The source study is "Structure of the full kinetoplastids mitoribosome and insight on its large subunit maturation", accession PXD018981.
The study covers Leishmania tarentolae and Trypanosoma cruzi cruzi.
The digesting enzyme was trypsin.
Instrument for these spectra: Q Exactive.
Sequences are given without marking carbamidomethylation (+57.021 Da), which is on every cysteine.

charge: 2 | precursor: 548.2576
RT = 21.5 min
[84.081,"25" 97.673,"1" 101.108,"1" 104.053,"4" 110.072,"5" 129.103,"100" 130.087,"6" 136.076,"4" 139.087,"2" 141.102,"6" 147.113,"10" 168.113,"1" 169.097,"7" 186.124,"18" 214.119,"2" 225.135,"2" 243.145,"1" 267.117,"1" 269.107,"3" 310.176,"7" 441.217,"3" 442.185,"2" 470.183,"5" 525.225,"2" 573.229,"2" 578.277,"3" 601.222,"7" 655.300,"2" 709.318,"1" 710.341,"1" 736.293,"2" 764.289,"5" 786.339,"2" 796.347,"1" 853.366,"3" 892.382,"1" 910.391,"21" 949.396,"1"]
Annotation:
y1 147.113
y2 310.176
y3 441.217
y4 578.277
y5 709.318
y6 796.347
y7 853.366
y8 910.391
b2 186.124
b3 243.145
b7 655.300
b8 786.339
b9 949.396
y1-H2O 129.103
y1-NH3 130.087
y8-H2O 892.382
b2-H2O 168.113
b2-NH3 169.097
b3-H2O 225.135
immonium K-NH3 84.081
immonium K 101.108
immonium M 104.053
immonium H 110.072
immonium Y 136.076
Possible peptides:
* GKGGSMHMYK - secure, 99%
Modifications: none
Calculated mass: 1094.5001 Da
Precursor error: +0.5 ppm
Protein match: pyruvate dehydrogenase (acetyl-transferring) (LtaPh_1813400, A0A640KF87)
Residues: 134-143
Neutral mass: 1094.501 Da